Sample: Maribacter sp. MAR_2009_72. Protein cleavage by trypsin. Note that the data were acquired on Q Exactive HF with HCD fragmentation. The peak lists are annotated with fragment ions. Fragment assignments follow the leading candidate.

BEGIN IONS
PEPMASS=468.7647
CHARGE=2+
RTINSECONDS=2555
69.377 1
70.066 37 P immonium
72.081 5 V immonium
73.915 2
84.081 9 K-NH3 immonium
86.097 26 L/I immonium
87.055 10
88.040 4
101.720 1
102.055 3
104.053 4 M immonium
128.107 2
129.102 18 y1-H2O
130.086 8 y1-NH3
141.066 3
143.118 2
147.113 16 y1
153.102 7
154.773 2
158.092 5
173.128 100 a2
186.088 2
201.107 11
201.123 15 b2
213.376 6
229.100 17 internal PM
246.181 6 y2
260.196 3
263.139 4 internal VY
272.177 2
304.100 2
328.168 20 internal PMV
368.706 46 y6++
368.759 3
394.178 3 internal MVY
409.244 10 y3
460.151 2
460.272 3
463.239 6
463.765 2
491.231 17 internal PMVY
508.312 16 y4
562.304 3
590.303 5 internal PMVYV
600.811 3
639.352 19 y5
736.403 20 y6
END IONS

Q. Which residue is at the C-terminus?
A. Lysine, written K.

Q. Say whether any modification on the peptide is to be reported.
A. Nope.

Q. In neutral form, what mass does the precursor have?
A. Take the m/z, subtract 1.00728, multiply what remains by 2, and you get 935.515 Da.

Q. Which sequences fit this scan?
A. SLPMVYVK (99%)

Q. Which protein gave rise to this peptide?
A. Glycine C-acetyltransferase (SAMN05192545_1864, A0ABY0UHI2, Maribacter dokdonensis), residues 281 to 288 (other genes whose proteins hold it: 3).